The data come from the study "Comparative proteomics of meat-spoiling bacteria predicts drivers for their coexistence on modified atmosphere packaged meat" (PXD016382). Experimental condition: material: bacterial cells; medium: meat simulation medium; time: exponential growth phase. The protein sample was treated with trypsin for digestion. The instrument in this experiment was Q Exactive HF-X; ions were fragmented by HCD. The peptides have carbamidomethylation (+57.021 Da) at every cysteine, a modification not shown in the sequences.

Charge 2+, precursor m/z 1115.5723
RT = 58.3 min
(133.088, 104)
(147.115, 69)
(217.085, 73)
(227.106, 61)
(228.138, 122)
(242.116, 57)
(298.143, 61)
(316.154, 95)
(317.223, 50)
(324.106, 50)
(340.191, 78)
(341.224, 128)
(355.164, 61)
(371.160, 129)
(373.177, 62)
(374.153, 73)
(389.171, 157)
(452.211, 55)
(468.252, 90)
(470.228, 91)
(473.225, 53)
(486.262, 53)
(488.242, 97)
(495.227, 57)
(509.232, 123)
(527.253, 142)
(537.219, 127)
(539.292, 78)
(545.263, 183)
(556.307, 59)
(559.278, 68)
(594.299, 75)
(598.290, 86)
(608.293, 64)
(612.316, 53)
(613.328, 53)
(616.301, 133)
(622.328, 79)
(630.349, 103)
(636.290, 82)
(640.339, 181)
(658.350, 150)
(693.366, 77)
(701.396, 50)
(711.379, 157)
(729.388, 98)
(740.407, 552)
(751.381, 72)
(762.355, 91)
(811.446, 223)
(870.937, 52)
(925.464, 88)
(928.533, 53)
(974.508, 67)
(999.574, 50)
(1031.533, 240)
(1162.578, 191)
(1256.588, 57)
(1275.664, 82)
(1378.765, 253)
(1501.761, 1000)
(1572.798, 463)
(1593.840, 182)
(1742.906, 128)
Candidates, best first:
1. ATSEVGIAPEIMGYAPYYAVK | secure
Molecular formula: C103H156N22O31S | Calculated monoisotopic mass: 2229.1028 Da | Mass error: +12.2 ppm | Share of listed intensity explained: 67% | Cleavages seen: 13 of 20 | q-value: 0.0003 | From protein: acetyl-CoA C-acetyltransferase (RAK27_11095, A0AAW9K0D9) | Measured neutral mass: 2229.130 Da | Order not shown by the fragments: A1-E4, P9-E10, P16-Y18, A19-V20
Marked peaks: 147.115 y1 | 317.223 y3 | 740.407 y6 | 811.446 y7 | 974.508 y8 | 1031.533 y9 | 1162.578 y10 | 1275.664 y11 | 1501.761 y13 | 751.381 y13^2 | 1572.798 y14 | 1742.906 y16 | 389.171 b4 | 488.242 b5 | 545.263 b6 | 658.350 b7 | 729.388 b8 | 242.116 b3-H2O | 371.160 b4-H2O | 470.228 b5-H2O | 527.253 b6-H2O | 640.339 b7-H2O | 711.379 b8-H2O | 701.396 a8 | 217.085 int SE | 227.106 int PE | 298.143 int APE | 316.154 int SEV | 340.191 int PEI | 341.224 int VGIA | 373.177 int SEVG | 495.227 int YAPY | 594.299 int PYYAV